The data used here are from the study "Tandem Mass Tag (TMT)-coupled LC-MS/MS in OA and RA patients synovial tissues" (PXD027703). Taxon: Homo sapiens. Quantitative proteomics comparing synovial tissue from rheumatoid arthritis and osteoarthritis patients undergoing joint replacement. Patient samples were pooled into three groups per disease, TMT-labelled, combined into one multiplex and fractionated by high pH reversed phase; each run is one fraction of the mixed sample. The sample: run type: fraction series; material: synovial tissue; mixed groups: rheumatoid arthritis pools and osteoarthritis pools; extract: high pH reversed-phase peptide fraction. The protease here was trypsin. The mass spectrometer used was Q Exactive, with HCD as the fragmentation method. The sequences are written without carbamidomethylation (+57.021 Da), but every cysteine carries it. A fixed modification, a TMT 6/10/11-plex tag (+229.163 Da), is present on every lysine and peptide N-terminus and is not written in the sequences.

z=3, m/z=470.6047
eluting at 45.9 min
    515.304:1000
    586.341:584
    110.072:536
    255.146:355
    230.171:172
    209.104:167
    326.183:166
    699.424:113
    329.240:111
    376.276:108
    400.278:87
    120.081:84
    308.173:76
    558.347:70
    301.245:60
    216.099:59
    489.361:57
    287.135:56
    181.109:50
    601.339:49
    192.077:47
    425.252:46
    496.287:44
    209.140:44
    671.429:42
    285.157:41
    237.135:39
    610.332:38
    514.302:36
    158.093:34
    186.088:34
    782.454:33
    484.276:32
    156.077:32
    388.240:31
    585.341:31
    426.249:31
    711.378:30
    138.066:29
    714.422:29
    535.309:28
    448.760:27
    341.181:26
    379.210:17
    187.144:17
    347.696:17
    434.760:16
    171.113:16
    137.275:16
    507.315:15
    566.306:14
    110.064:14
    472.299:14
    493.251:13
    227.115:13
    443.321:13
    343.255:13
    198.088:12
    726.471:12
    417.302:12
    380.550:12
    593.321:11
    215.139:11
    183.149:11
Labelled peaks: y2+ = 255.15, y3+ = 326.18, y4+ = 425.25, y5+ = 496.29, y6+ = 610.33, y7+ = 711.38, b1+ = 329.24, b2+ = 400.28, b3+ = 515.30, b4+ = 586.34, b5+ = 699.42, y2-H2O+ = 237.14, y3-H2O+ = 308.17, a1+ = 301.25, a4+ = 558.35, a5+ = 671.43, internal NA-CO = 158.09, internal AV = 171.11, internal AH-CO = 181.11, internal NA = 186.09, internal LT-CO = 187.14, internal TN-H2O = 198.09, internal AH = 209.10, internal LT = 215.14, internal TN = 216.10, internal NAV = 285.16, internal TNA = 287.14, internal AVAH = 379.21, imm H = 110.07, cleaved tag = 230.17
Ranking:
1) VADALTNAVAHV: very strong
PTMs: only the fixed ones
Monoisotopic mass: 1408.7877 Da
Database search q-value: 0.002
Protein: Hemoglobin subunit alpha (HBA1, P69905)
Protein positions: 63-74
Protein's organism: Homo sapiens
Precursor neutral mass: 1408.792 Da
Termini: one end was not made by the enzyme
Stretches of unproven order: H11-V12